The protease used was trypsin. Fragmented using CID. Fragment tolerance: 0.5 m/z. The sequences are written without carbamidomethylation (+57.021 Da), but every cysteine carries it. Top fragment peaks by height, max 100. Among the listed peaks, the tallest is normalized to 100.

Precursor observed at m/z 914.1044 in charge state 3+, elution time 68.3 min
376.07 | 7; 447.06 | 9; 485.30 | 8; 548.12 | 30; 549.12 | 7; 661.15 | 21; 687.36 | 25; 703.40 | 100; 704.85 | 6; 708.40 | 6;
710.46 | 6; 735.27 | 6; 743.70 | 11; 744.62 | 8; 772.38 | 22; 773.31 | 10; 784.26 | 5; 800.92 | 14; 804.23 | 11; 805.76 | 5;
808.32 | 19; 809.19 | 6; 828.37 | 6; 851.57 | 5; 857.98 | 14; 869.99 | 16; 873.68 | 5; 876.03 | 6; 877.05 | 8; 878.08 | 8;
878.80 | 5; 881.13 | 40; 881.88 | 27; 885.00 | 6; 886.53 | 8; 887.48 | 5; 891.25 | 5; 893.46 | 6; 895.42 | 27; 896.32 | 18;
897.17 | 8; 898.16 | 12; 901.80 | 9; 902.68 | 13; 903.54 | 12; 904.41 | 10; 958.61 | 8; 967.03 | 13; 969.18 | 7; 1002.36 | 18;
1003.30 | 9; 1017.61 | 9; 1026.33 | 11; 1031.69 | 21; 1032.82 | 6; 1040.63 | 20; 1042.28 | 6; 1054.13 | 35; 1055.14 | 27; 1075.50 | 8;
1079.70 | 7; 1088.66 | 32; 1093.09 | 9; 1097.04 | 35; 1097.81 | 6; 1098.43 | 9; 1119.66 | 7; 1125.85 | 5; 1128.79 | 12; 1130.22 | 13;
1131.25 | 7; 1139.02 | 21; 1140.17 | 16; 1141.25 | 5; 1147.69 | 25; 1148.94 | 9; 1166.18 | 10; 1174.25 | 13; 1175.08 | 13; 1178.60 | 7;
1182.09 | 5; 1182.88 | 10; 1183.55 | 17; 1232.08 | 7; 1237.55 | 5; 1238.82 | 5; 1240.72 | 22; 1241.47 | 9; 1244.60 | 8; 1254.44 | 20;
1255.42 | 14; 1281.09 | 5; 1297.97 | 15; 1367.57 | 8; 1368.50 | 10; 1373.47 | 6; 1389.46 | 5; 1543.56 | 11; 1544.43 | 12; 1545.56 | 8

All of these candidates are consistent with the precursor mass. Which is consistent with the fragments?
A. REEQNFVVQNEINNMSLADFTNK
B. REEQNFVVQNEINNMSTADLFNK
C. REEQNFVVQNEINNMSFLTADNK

Chosen: C (REEQNFVVQNEINNMSFLTADNK). How many b and y ions match? 23 for A, 24 for B and 31 for C.

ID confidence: 99%
Fragment ions: 376.07: y3; 447.06: y4; 548.12: y5; 549.12: y5 iso1; 661.15: y6; 687.36: b11++; 743.70: b12++; 800.92: b13++; 804.23: b6; 805.76: y14++; 808.32: y7; 809.19: y7 iso1; 857.98: b14++; 869.99: y15++; 895.42: y8; 896.32: y8 iso1; 967.03: b16++; 1002.36: b8; 1003.30: b8 iso1; 1026.33: y9; 1040.63: b17++; 1097.04: b18++; 1147.69: b19++; 1182.88: b20++; 1240.72: b21++; 1244.60: b10; 1254.44: y11; 1255.42: y11 iso1; 1297.97: b22++; 1367.57: y12; 1373.47: b11